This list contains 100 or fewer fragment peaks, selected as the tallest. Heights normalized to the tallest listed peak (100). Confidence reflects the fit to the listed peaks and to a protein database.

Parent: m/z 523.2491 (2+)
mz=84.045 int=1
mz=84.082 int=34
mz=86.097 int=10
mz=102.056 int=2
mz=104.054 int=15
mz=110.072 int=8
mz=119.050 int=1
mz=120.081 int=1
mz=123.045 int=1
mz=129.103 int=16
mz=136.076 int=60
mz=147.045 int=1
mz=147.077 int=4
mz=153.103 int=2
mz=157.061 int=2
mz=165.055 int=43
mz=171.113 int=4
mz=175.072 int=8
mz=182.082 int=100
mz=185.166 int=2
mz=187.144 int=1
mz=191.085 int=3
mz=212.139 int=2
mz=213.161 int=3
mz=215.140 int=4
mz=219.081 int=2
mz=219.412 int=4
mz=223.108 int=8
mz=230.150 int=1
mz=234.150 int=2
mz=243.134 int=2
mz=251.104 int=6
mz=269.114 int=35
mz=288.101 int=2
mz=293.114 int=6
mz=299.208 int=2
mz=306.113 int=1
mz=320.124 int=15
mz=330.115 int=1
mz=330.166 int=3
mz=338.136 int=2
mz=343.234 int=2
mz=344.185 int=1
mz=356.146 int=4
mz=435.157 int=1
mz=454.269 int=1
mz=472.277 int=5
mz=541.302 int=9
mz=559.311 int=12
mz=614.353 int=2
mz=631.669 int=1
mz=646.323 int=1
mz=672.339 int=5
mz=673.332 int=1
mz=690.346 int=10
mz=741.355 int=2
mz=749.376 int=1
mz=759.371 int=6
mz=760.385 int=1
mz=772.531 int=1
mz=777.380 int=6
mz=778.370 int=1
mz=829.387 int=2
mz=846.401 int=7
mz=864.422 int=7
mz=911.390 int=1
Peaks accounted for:
ion	m/z
immonium E-H2O	84.045
immonium K-NH3	84.082
immonium L/I	86.097
immonium E	102.056
immonium M	104.054
immonium Y	136.076
internal SS-CO	147.077
internal SS-H2O	157.061
internal SS	175.072
y1	182.082
internal TL-CO	187.144
internal SM-CO	191.085
b2-H2O	212.139
internal TL	215.140
internal SM	219.081
b2	230.150
internal LE	243.134
y2-H2O	251.104
y2	269.114
internal SMS-H2O	288.101
internal SMS	306.113
internal LES	330.166
y3-H2O	338.136
b3	343.234
internal TLE	344.185
y3	356.146
internal ESMS	435.157
b4-H2O	454.269
b4	472.277
b5-H2O	541.302
b5	559.311
b6-H2O	672.339
b6-NH3	673.332
b6	690.346
b7-H2O	759.371
b7	777.380
b8-H2O	846.401
b8	864.422
Proposed sequence: KTLESMSSY (firm, 99%)
Precursor error: +3.7 ppm
Explained intensity: 73%
Bonds covered: 7 of 8
Neutral mass: 1044.484 Da

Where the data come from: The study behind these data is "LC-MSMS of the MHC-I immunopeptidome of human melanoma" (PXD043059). Sample source (organism): Homo sapiens. Sample details: extract: MHC class I immunoprecipitated peptides. No digest: the peptides were measured without adding a protease. Data were collected on orbitrap.